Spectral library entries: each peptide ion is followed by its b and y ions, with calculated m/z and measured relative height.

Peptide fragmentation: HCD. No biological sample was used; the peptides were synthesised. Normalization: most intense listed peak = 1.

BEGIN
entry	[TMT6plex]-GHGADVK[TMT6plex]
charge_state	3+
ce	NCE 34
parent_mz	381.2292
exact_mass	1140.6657
# m/z	intensidad	asignación
718.430	0.07	y5
667.336	0.19	b5
661.408	0.08	y4
590.371	0.42	y3
552.309	0.06	b4
481.272	0.17	b3
475.344	0.46	y2
424.251	0.19	b2
376.276	0.97	y1
334.172	0.88	b5²⁺
287.192	0.10	b1
276.658	0.22	b4²⁺
241.140	0.85	b3²⁺
238.176	0.02	y2²⁺
212.629	1.00	b2²⁺
END

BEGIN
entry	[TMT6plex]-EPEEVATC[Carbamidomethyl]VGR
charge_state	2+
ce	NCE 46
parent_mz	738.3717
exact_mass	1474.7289
# m/z	intensidad	asignación
1117.531	0.35	y10
1020.478	0.09	y9
985.504	0.03	b7
891.435	0.18	y8
884.456	0.17	b6
813.419	0.31	b5
762.393	0.22	y7
714.351	1.00	b4
663.324	0.17	y6
592.287	0.12	y5
585.308	0.35	b3
491.239	0.14	y4
359.213	0.91	b1
232.140	0.19	y2
175.119	0.57	y1
END

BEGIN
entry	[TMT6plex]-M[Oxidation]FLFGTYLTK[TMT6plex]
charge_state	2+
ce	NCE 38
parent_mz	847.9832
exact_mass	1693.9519
# m/z	intensidad	asignación
1318.761	0.09	y9
1218.643	0.02	b8
1171.692	0.10	y8
1105.559	0.01	b7
1058.608	0.29	y7
942.496	0.03	b6
911.540	0.41	y6
854.518	0.11	y5
841.448	0.05	b5
784.427	0.06	b4
753.471	0.31	y4
637.358	0.14	b3
590.407	0.40	y3
524.274	0.21	b2
477.323	0.78	y2
377.206	0.45	b1
376.276	1.00	y1
END

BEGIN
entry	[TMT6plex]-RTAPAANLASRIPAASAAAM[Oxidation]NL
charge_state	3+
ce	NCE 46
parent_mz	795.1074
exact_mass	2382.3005
# m/z	intensidad	asignación
1182.679	0.11	b10
1095.647	0.11	b9
1024.610	0.06	b8
925.034	0.10	b17²⁺
911.526	0.91	b7
889.515	0.15	b16²⁺
845.999	0.15	b15²⁺
810.481	0.13	b14²⁺
797.483	0.28	b6
726.446	0.24	b5
669.894	0.30	b11²⁺
591.843	0.14	b10²⁺
558.356	0.16	b3
548.327	0.32	b9²⁺
512.809	0.42	b8²⁺
487.319	0.06	b2
456.267	1.00	b7²⁺
399.245	0.23	b6²⁺
393.180	0.05	y3
386.271	0.45	b1
363.727	0.23	b5²⁺
328.208	0.11	b4²⁺
279.682	0.05	b3²⁺
246.145	0.16	y2
244.163	0.04	b2²⁺
193.639	0.04	b1²⁺
132.102	0.15	y1
END

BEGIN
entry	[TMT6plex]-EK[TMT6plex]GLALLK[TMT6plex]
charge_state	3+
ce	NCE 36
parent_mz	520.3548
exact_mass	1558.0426
# m/z	intensidad	asignación
1183.781	0.10	b7
1070.697	0.13	b6
957.613	0.15	b5
886.576	0.08	b4
843.586	0.21	y6
786.565	0.08	y5
773.492	0.05	b3
716.471	0.10	b2
673.481	0.46	y4
602.444	0.41	y3
600.926	0.38	y7²⁺
592.394	0.38	b7²⁺
535.852	0.79	b6²⁺
489.360	0.62	y2
479.310	1.00	b5²⁺
443.792	0.72	b4²⁺
387.250	0.28	b3²⁺
376.276	0.54	y1
359.213	0.15	b1
358.739	0.15	b2²⁺
END

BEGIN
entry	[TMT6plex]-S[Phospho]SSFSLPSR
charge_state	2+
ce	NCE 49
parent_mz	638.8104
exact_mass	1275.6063
# m/z	intensidad	asignación
880.452	0.06	y8
793.420	0.08	y7
718.301	0.02	b4
706.388	0.08	y6
571.233	0.02	b3
559.320	0.15	y5
484.201	0.04	b2
472.288	0.16	y4
397.169	0.09	b1
359.204	0.61	y3
262.151	0.09	y2
175.119	1.00	y1
END

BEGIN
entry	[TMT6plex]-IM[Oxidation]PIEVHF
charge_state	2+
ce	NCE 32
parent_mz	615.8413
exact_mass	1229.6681
# m/z	intensidad	asignación
928.538	1.00	b6
888.428	0.02	y7
829.469	0.85	b5
741.393	0.04	y6
700.427	0.11	b4
587.342	0.02	b3
533.302	0.21	b7²⁺
531.256	0.03	y4
490.290	0.20	b2
402.214	0.15	y3
343.254	0.12	b1
303.145	0.79	y2
166.086	0.02	y1
END

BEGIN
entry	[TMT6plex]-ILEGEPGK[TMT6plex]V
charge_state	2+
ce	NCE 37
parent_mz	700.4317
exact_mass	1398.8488
# m/z	intensidad	asignación
1057.609	0.21	y8
944.525	0.13	y7
925.519	0.02	b7
868.498	0.02	b6
815.482	0.23	y6
771.445	0.46	b5
758.461	0.05	y5
642.402	0.32	b4
641.892	0.13	b8²⁺
629.418	1.00	y4
585.381	0.30	b3
532.366	0.06	y3
475.344	0.13	y2
456.338	0.26	b2
343.254	0.64	b1
118.086	0.02	y1
END

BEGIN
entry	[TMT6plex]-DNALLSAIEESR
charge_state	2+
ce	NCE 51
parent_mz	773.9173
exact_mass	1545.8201
# m/z	intensidad	asignación
1202.638	0.01	y11
914.514	0.01	b7
904.473	0.01	y8
843.477	0.10	b6
791.389	0.02	y7
756.445	0.17	b5
704.357	0.02	y6
643.361	0.59	b4
633.320	0.02	y5
530.277	1.00	b3
520.236	0.03	y4
459.240	0.74	b2
391.194	0.10	y3
345.197	0.59	b1
262.151	0.47	y2
175.119	0.47	y1
END

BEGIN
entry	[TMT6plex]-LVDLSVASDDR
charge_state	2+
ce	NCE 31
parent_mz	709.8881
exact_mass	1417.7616
# m/z	intensidad	asignación
1244.657	0.03	b10
1129.630	0.12	b9
1076.522	0.06	y10
1014.603	0.01	b8
977.453	0.05	y9
927.571	0.04	b7
862.427	0.15	y8
856.534	0.05	b6
757.466	0.07	b5
749.342	0.04	y7
670.434	0.06	b4
662.310	0.02	y6
563.242	0.03	y5
557.350	0.36	b3
492.205	0.02	y4
442.323	0.12	b2
405.173	0.02	y3
343.254	0.24	b1
290.146	1.00	y2
175.119	0.42	y1
END

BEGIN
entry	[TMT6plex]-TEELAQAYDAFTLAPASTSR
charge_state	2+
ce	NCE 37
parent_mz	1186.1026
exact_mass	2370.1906
# m/z	intensidad	asignación
1669.818	0.06	y16
1598.781	0.05	y15
1470.722	0.12	y14
1468.716	0.03	b11
1399.685	0.14	y13
1321.647	0.07	b10
1250.610	0.23	b9
1236.622	0.11	y12
1135.583	0.08	b8
1121.595	0.58	y11
1050.558	0.11	y10
972.520	0.30	b7
903.489	0.14	y9
901.483	0.50	b6
802.442	0.13	y8
773.424	0.51	b5
702.387	0.69	b4
689.358	0.28	y7
618.321	0.60	y6
589.303	1.00	b3
561.301	0.25	y11²⁺
521.268	0.03	y5
460.260	0.40	b2
450.231	0.09	y4
363.199	0.06	y3
331.218	0.31	b1
262.151	0.07	y2
175.119	0.18	y1
END